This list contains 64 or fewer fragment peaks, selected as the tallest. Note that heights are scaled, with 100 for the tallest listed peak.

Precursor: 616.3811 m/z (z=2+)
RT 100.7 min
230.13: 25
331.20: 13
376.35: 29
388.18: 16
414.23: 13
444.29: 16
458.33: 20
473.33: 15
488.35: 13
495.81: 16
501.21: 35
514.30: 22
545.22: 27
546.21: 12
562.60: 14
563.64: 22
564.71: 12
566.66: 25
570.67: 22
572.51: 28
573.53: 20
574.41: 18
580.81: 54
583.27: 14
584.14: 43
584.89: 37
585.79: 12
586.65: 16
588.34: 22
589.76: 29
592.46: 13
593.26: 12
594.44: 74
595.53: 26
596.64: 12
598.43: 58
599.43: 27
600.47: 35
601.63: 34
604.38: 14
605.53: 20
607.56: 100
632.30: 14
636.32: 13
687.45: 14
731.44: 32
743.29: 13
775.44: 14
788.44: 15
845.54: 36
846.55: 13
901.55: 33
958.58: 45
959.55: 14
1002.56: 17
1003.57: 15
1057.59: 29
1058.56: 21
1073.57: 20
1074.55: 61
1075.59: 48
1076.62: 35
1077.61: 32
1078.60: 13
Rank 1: (+229.16)-TGIVSTGLVR
Probability correct: 99%
Formula: C51[13C]4H99N14[15N]O16 | Calculated mass: 1230.7499 Da | Share of listed intensity explained: 34% | Bonds covered: 9 of 9 | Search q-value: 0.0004 | Precursor neutral mass: 1230.748 Da
Ion assignments:
444.29 y4
545.22 y5
632.30 y6
731.44 y7
901.55 y9
331.20 b1
388.18 b2
501.21 b3
600.47 b4
687.45 b5
788.44 b6
845.54 b7
958.58 b8
1057.59 b9
473.33 a3
572.51 a4
607.56 precursor-H2O++
546.21 y5 iso1
846.55 b7 iso1
959.55 b8 iso1
1058.56 b9 iso1

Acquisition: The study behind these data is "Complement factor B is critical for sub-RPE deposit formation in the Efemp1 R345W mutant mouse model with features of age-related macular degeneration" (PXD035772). Species sampled: Mus musculus. Digestion enzyme: trypsin. MS2 spectra: CID, acquired on Orbitrap Fusion Lumos. Fragment m/z values are accurate only to about 0.5.